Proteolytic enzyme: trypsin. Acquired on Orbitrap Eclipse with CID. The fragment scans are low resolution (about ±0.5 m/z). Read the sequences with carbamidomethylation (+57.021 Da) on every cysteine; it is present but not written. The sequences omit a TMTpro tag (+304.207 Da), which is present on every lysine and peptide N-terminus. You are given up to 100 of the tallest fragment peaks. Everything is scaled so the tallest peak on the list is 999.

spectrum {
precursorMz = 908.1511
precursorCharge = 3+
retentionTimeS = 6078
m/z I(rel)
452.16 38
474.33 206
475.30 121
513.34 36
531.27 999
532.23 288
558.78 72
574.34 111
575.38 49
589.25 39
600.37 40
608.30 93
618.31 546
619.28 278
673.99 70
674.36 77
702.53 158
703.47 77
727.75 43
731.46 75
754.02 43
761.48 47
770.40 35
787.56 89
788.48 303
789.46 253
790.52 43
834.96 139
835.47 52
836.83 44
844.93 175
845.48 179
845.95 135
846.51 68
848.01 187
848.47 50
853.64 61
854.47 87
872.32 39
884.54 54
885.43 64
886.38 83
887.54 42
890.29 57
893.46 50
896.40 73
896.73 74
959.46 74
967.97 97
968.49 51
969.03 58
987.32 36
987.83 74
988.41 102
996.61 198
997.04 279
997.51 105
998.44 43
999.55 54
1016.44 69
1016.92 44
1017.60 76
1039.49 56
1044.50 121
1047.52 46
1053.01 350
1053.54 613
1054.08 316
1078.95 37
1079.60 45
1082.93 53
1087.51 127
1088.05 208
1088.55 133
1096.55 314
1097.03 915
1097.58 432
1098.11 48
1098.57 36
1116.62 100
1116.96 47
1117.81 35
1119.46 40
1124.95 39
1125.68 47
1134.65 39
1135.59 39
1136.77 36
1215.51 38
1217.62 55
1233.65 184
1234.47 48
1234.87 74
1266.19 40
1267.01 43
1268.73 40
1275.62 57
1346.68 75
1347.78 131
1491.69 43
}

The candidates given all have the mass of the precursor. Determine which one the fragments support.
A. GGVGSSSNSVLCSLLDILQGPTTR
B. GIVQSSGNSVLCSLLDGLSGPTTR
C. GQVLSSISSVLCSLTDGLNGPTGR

B fits best. Per candidate, the matched b and y ions number 7 for A, 17 for B and 9 for C.

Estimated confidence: 99%
Peak annotations: 474.33 is y4, 531.27 is y5, 618.31 is y6, 731.46 is y7, 788.48 is y8, 1016.44 is y10, 574.34 is b3, 702.53 is b4, 1047.52 is b8, 1134.65 is b9, 1233.65 is b10, 1346.68 is b11, 996.61 is b17++, 1053.54 is b18++, 1097.03 is b19++, 770.40 is y8-H2O, 885.43 is y9-H2O, 844.93 is b14-H2O++, 1087.51 is b19-H2O++, 886.38 is y9-NH3 or y17-H2O++, 967.97 is b16++ or y19++, 532.23 is y5 isotope, 575.38 is b3 isotope, 619.28 is y6 isotope, 703.47 is b4 isotope, 1234.47 is b10 isotope